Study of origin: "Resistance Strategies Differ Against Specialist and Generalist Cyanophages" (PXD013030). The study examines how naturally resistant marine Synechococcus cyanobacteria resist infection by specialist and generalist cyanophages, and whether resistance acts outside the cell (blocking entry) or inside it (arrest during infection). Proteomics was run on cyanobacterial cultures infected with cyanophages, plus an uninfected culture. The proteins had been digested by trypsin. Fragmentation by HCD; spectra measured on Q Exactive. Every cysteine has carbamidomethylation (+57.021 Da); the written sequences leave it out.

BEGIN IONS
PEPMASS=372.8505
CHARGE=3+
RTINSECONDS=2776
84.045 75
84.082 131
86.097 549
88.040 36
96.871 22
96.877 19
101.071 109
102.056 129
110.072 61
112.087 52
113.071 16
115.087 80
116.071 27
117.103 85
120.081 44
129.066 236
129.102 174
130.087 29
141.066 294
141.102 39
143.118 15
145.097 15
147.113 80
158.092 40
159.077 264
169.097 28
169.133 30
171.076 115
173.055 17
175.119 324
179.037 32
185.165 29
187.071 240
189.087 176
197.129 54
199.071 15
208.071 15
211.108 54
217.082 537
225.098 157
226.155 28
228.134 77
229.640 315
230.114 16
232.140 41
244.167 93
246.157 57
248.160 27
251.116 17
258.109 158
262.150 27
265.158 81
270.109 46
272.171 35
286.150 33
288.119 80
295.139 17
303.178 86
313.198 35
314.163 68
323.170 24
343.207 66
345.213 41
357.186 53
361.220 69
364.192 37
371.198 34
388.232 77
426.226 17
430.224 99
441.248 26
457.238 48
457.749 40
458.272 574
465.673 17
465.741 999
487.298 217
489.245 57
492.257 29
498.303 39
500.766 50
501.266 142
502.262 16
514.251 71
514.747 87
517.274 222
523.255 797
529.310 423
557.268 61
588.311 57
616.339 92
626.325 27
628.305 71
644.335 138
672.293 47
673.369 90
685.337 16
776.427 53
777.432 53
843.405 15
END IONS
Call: ADADRVDQAR
Estimated probability: 99%
Elemental formula: C43H73N17O18
Calculated mass: 1115.5319 Da
Intensity explained: 34%
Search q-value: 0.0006
Order not fixed by the main ion series: D4-R5, D7-Q8
Annotation:
84.045,imm(Q-NH3)
88.040,imm(D)
101.071,imm(Q)
112.087,imm(R-NH3)
158.092,y(1)-NH3
159.077,a(2)
175.119,y(1)
187.071,b(2)
230.114,a(3)
246.157,y(2)
258.109,b(3)
357.186,y(3)-NH3
430.224,y(7)^2+
465.741,y(8)^2+
489.245,y(4)
514.251,y(9)-H2O^2+
514.747,y(9)-NH3^2+
523.255,y(9)^2+
588.311,y(5)
628.305,b(6)
Further peaks fit a co-eluting peptide: TDAPVSR, charge 2, m/z 373.20; its peaks: b(2) 217.082, y(2) 262.150, b(3) 288.119, y(3) 361.220, y(4) 458.272, y(5) 529.310, y(6) 644.335